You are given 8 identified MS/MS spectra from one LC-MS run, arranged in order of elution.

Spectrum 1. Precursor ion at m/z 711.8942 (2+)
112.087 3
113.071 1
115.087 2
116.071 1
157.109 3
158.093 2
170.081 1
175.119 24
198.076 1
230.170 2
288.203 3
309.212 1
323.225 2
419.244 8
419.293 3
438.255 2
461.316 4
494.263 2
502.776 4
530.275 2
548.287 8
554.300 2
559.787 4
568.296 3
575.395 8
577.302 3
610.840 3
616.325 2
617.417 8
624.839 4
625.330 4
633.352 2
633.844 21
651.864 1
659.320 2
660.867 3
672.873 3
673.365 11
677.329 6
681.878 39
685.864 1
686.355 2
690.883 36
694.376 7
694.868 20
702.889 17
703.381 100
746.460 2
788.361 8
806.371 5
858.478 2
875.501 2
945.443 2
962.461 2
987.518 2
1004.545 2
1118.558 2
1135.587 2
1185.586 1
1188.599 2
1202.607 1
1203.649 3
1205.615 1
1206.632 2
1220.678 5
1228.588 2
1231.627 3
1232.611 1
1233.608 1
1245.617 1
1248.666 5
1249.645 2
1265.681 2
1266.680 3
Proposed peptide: (+304.21)-RREEEMIR, probability 99%
Share of listed intensity explained: 54%
Cleavages seen: 7 of 7
Order not shown by the fragments: none
Interpreted peaks: 703.381 parent-NH3²⁺ | 175.119 y1 | 702.889 parent-H2O²⁺ | 617.417 b2 | 419.244 y3 | 788.361 y6-H2O | 548.287 y4 | 677.329 y5 | 1220.678 a7 | 806.371 y6 | 1248.666 b7 | 461.316 b1 | 624.839 b7²⁺ | 502.776 b5²⁺ | 559.787 b6-NH3²⁺ | 157.109 y1-H2O | 568.296 b6²⁺ | 112.087 imm. R-NH3 | 288.203 y2 | 875.501 b4 | 987.518 b5-NH3 | 659.320 y5-H2O | 858.478 b4-NH3 | 158.093 y1-NH3 | 494.263 b5-NH3²⁺ | 1004.545 b5 | 1118.558 b6-NH3 | 616.325 b7-NH3²⁺ | 746.460 b3 | 530.275 y4-H2O | 438.255 b4²⁺ | 945.443 y7-NH3 | 1135.587 b6

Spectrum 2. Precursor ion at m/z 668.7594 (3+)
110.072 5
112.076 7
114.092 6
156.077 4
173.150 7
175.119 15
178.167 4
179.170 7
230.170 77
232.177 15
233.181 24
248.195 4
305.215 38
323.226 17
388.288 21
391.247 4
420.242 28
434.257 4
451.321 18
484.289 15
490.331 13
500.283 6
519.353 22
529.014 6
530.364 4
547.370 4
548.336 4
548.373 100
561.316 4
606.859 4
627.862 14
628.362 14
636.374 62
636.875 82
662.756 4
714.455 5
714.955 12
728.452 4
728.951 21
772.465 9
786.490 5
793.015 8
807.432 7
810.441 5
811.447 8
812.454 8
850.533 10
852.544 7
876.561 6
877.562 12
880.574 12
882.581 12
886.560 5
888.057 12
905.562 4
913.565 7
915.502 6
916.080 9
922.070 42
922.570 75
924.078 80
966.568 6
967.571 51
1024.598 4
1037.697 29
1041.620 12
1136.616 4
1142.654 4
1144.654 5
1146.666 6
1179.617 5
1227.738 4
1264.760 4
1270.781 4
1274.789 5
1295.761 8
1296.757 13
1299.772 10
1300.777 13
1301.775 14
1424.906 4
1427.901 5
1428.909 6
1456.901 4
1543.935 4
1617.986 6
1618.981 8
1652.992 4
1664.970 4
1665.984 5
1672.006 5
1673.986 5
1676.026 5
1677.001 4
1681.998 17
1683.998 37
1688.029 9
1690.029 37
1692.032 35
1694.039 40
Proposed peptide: (+304.21)-DK(+304.21)DGK(+304.21)PK(+304.21), probability 99%
Share of listed intensity explained: 24%
Cleavages seen: 6 of 6
Order not shown by the fragments: none
Interpreted peaks: 548.373 y2 | 967.571 b3 | 305.215 whole tag | 1037.697 y4 | 420.242 b1 | 519.353 y4²⁺ | 728.951 b5²⁺ | 451.321 y1 | 484.289 b3²⁺ | 793.015 y6²⁺ | 852.544 b2 | 529.014 y6³⁺ | 1428.909 a5 | 1456.901 b5 | 1024.598 b4 | 662.756 parent-H2O³⁺ | 530.364 y2-H2O

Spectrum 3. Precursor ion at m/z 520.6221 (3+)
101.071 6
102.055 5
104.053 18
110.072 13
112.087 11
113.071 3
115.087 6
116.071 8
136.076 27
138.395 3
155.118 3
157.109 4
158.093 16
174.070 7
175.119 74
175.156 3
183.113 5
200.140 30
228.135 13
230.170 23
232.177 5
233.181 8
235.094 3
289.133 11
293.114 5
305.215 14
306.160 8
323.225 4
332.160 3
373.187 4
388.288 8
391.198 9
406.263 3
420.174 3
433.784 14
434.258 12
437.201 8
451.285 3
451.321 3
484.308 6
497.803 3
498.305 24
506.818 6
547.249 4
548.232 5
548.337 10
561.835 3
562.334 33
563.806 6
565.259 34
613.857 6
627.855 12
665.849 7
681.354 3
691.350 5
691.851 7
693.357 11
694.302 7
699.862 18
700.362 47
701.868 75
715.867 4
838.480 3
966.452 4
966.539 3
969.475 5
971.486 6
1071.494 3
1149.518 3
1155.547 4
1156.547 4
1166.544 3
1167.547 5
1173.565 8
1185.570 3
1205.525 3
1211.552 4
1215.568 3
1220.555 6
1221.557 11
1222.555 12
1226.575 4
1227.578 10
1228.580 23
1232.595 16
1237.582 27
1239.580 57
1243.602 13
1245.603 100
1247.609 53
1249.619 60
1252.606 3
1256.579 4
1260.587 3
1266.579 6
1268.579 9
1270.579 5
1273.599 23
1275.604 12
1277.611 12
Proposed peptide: (+304.21)-EK(+304.21)EQMMR, probability 99%
Share of listed intensity explained: 26%
Cleavages seen: 6 of 6
Order not shown by the fragments: none
Interpreted peaks: 175.119 y1 | 565.259 y4 | 562.334 b4²⁺ | 498.305 b3²⁺ | 104.053 imm. M | 158.093 y1-NH3 | 305.215 whole tag | 433.784 b2²⁺ | 434.258 b1 | 627.855 b5²⁺ | 289.133 y2-NH3 | 112.087 imm. R-NH3 | 437.201 y3 | 306.160 y2 | 694.302 y5 | 101.071 imm. Q | 563.806 y6²⁺ | 102.055 imm. E | 548.232 y4-NH3 | 547.249 y4-H2O | 157.109 y1-H2O | 420.174 y3-NH3 | 406.263 a1

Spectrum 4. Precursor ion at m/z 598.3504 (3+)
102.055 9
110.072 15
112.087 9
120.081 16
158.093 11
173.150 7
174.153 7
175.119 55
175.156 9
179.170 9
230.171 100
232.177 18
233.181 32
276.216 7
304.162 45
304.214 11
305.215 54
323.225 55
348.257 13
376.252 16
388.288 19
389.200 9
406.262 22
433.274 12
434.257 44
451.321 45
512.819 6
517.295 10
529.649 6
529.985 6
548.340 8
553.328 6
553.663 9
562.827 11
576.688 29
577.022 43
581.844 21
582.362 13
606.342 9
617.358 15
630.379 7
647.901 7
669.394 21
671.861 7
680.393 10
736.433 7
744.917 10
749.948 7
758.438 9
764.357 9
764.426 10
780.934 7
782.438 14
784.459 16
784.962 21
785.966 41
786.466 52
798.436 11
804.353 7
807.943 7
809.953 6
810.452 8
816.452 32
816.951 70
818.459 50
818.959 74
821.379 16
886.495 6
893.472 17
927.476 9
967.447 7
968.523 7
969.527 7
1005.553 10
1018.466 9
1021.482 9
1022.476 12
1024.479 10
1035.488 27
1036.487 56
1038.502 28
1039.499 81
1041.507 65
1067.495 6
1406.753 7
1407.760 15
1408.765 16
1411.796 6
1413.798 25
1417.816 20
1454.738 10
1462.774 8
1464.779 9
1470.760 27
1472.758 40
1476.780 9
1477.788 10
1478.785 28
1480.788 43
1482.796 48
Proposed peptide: (+304.21)-EK(+304.21)EESMK(+304.21), probability 90%
Share of listed intensity explained: 13%
Cleavages seen: 6 of 6
Order not shown by the fragments: none
Interpreted peaks: 305.215 whole tag | 451.321 y1 | 434.257 b1 | 406.262 a1 | 669.394 y3 | 582.362 y2 | 562.827 b4²⁺ | 798.436 y4 | 680.393 y6²⁺ | 102.055 imm. E | 927.476 y5 | 606.342 b5²⁺ | 671.861 b6²⁺

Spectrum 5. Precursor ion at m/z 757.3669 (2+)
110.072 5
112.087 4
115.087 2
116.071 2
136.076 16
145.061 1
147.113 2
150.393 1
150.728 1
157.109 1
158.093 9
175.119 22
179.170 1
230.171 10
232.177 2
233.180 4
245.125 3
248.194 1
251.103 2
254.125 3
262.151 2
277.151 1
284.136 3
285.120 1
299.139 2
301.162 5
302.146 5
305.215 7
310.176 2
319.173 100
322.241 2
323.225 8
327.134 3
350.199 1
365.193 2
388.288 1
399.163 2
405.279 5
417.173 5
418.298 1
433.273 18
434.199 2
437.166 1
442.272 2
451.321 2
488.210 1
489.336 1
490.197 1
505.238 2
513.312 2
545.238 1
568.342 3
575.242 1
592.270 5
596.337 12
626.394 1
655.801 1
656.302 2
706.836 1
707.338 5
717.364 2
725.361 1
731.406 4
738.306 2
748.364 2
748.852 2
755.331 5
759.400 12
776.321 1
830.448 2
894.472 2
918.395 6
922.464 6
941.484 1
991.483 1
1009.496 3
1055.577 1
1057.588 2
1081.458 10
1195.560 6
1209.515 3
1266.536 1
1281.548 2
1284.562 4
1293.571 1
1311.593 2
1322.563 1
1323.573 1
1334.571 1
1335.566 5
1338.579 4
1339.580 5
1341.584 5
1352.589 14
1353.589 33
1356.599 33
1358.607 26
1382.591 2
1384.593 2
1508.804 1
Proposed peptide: (+304.21)-QYYYSADGSR, probability 99%
Share of listed intensity explained: 56%
Cleavages seen: 9 of 9
Order not shown by the fragments: none
Interpreted peaks: 319.173 y3 | 175.119 y1 | 433.273 b1 | 136.076 imm. Y | 596.337 b2 | 759.400 b3 | 1081.458 y9 | 158.093 y1-NH3 | 305.215 whole tag | 922.464 b4 | 1195.560 b7 | 918.395 y8 | 417.173 y4-NH3 | 755.331 y7 | 302.146 y3-NH3 | 301.162 y3-H2O | 592.270 y6 | 405.279 a1 | 112.087 imm. R-NH3 | 731.406 a3 | 1009.496 b5 | 568.342 a2 | 327.134 internal YY | 245.125 y2-NH3 | 434.199 y4 | 299.139 internal YY-CO | 748.364 parent-H2O²⁺ | 505.238 y5 | 894.472 a4 | 262.151 y2 | 251.103 internal YS | 738.306 y7-NH3 | 748.852 parent-NH3²⁺ | 991.483 b5-H2O | 490.197 internal YYY | 575.242 y6-NH3 | 157.109 y1-H2O | 437.166 internal YSAD | 488.210 y5-NH3 | 145.061 internal GS

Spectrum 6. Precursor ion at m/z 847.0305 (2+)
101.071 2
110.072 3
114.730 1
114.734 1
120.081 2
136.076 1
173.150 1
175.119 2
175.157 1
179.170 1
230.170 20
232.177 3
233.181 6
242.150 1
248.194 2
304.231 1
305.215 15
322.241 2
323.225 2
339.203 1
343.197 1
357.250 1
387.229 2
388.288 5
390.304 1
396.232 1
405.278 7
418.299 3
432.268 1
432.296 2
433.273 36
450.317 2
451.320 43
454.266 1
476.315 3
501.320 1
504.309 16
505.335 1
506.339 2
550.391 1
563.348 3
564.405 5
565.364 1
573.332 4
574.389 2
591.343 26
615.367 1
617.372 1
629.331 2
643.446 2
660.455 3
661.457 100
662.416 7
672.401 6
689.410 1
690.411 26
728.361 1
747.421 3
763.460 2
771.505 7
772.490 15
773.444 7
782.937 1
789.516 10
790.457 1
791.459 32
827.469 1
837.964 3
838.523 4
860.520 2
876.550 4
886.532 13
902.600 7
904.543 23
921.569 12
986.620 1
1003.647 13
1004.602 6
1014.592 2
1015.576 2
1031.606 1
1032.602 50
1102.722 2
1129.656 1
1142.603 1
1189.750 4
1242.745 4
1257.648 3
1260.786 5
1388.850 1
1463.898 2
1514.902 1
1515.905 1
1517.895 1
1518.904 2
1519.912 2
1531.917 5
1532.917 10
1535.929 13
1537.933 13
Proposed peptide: (+304.21)-QASVTLQPLK(+304.21), probability 99%
Share of listed intensity explained: 75%
Cleavages seen: 9 of 9
Order not shown by the fragments: none
Interpreted peaks: 661.457 y3 | 1032.602 b7 | 451.320 y1 | 433.273 b1 | 791.459 b5 | 690.411 b4 | 591.343 b3 | 904.543 b6 | 504.309 b2 | 305.215 whole tag | 772.490 y4-NH3 | 1003.647 y6 | 886.532 b6-H2O | 789.516 y4 | 662.416 a4 | 773.444 b5-H2O | 405.278 a1 | 771.505 y4-H2O | 902.600 y5 | 1004.602 a7 | 672.401 b4-H2O | 1260.786 y9 | 564.405 y2 | 573.332 b3-H2O | 1242.745 b9 | 876.550 a6 | 1189.750 y8 | 838.523 parent-NH3²⁺ | 476.315 a2 | 563.348 a3 | 1102.722 y7 | 101.071 imm. Q | 643.446 y3-H2O | 1014.592 b7-H2O | 763.460 a5 | 1015.576 b7-NH3 | 986.620 y6-NH3 | 343.197 internal TLQ | 242.150 internal LQ | 1129.656 b8 | 339.203 internal LQP

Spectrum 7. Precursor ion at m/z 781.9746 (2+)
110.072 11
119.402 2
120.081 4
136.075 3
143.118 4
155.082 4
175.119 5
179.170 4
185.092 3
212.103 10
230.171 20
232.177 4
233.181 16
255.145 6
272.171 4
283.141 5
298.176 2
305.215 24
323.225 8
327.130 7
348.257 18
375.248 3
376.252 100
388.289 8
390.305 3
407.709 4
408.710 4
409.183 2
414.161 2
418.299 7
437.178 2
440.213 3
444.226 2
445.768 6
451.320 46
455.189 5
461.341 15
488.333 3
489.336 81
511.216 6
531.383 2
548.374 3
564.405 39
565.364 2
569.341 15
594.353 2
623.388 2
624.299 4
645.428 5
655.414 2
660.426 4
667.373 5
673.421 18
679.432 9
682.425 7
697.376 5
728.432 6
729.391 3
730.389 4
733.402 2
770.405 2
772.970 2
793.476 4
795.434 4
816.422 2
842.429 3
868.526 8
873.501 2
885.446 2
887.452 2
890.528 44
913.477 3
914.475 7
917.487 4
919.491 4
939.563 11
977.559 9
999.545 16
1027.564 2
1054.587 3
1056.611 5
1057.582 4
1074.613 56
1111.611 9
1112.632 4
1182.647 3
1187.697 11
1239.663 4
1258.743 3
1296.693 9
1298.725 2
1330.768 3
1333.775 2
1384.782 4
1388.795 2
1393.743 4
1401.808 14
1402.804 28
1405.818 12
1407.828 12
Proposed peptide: (+304.21)-ALPSPNDLK(+304.21), probability 99%
Share of listed intensity explained: 60%
Cleavages seen: 8 of 8
Order not shown by the fragments: none
Interpreted peaks: 376.252 b1 | 489.336 b2 | 1074.613 y7 | 451.320 y1 | 890.528 y5 | 564.405 y2 | 305.215 whole tag | 673.421 b4 | 348.257 a1 | 999.545 b7 | 461.341 a2 | 1187.697 y8 | 212.103 internal PN | 679.432 y3 | 977.559 y6 | 327.130 internal PND | 511.216 internal PSPND | 445.768 y5²⁺ | 1056.611 y7-H2O | 645.428 a4 | 793.476 y4 | 1112.632 b8 | 1057.582 y7-NH3 | 624.299 internal PSPNDL | 440.213 internal PNDL | 185.092 internal PS | 414.161 internal SPND | 594.353 y8²⁺ | 655.414 b4-H2O | 772.970 parent-H2O²⁺ | 873.501 y5-NH3 | 298.176 internal LPS

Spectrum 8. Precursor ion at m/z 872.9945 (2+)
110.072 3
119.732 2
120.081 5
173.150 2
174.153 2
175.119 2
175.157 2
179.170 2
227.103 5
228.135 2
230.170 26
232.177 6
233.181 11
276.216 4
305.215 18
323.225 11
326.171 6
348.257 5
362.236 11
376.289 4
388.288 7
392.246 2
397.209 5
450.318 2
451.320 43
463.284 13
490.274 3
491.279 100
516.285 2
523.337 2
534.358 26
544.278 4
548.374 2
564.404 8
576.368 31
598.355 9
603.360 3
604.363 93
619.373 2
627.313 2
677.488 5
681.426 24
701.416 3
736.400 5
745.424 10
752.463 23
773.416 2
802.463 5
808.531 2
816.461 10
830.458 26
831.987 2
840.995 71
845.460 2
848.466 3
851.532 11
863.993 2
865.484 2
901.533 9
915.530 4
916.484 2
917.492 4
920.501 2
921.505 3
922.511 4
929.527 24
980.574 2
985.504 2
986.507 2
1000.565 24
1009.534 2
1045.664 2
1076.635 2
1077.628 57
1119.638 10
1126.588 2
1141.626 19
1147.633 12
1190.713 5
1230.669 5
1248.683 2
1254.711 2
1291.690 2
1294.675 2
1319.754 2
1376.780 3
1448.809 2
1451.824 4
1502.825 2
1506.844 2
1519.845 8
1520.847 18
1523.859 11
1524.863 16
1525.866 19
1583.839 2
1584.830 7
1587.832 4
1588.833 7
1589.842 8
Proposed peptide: (+304.21)-GEIPEVAFM(+15.99)K(+304.21), probability 99%
Share of listed intensity explained: 72%
Cleavages seen: 9 of 9
Order not shown by the fragments: none
Interpreted peaks: 491.279 b2 | 604.363 b3 | 840.995 parent-CH4SO²⁺ | 1077.628 y7-CH4SO | 451.320 y1 | 576.368 a3 | 534.358 y2-CH4SO | 830.458 b5 | 929.527 b6 | 1000.565 b7 | 681.426 y3-CH4SO | 752.463 y4-CH4SO | 1141.626 y7 | 305.215 whole tag | 463.284 a2 | 1147.633 b8 | 362.236 b1 | 851.532 y5-CH4SO | 816.461 y4 | 1119.638 a8 | 745.424 y3 | 598.355 y2 | 901.533 a6 | 326.171 internal PEV | 227.103 internal PE | 1190.713 y8-CH4SO | 120.081 imm. F | 397.209 internal PEVA | 802.463 a5 | 1230.669 b9-CH4SO | 915.530 y5 | 544.278 internal PEVAF | 701.416 b4 | 980.574 y6-CH4SO | 1319.754 y9-CH4SO | 863.993 parent-H2O²⁺ | 1254.711 y8 | 1294.675 b9

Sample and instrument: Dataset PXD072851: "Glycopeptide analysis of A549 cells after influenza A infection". Recorded for this sample: organism: Homo sapiens; influenza A virus; strain: A549; material: cells; fraction: F14. Proteins were proteolysed with trypsin. These are HCD spectra.